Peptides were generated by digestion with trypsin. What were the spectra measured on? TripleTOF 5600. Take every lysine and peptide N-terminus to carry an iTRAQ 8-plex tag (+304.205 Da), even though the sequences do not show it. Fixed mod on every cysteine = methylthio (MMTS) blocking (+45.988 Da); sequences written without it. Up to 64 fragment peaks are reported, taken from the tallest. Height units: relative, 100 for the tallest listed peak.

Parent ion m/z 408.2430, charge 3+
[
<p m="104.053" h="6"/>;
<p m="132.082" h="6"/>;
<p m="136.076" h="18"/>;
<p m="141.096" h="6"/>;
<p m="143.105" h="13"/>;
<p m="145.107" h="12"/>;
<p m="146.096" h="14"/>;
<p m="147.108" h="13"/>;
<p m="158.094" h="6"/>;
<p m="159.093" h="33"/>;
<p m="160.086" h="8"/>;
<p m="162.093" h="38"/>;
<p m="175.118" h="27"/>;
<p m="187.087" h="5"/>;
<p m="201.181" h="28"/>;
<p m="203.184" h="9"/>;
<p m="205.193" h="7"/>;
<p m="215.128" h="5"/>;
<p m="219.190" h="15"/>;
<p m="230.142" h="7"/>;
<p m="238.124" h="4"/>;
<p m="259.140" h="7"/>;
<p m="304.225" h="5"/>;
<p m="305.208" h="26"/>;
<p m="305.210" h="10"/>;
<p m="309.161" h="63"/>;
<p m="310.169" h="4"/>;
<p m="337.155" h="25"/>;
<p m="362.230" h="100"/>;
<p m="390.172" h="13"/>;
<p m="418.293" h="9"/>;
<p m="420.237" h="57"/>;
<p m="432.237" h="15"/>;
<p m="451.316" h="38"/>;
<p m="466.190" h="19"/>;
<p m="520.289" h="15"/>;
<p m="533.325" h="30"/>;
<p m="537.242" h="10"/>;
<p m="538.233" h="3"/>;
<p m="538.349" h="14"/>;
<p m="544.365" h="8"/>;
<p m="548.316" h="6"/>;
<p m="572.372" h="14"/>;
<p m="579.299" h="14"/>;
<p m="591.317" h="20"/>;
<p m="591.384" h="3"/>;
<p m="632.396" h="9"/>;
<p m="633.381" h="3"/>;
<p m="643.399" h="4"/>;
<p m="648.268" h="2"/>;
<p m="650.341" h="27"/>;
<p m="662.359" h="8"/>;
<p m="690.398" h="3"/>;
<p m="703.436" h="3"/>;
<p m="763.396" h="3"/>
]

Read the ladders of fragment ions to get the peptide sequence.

The precursor appears at m/z 408.2430 with charge 3+; its neutral mass is 1221.707 Da.

y series, C-terminal residue first, counted from water plus a proton (19.018):
y1 175.118: +156.100 = R
y ion 520.289: +345.171 = a stretch that the mass alone does not identify
y ion 591.317: +71.028 = A
y ion 690.398: +99.081 = V
From: last y ion; to: whole peptide (MH+); difference: 532.32 = possibly D + L/I, or E + V, or M + P, after taking off the terminal +304.21

b-ion ladder, read starting at the N-terminus, from a single proton (1.007):
b1 420.237: +419.230 = D with the terminal +304.21
b2 533.325: +113.088 = L/I
b3 632.396: +99.071 = V
b4 703.436: +71.040 = A

Combined: DLVA<345.171>R. These steps give only the mass of each gap. Read L as L or I.

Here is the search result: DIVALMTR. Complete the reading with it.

- LMT: calculated 345.172, observed 345.171
Peptide mass: 1221.706 Da (calculated).

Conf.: firm, 98%
Peak assignments: 175.118 is y1, 520.289 is y4, 591.317 is y5, 690.398 is y6, 420.237 is b1, 533.325 is b2, 632.396 is b3, 703.436 is b4, 158.094 is y1-NH3, 259.140 is y2-NH3, 104.053 is M immonium, 305.210 is cleaved tag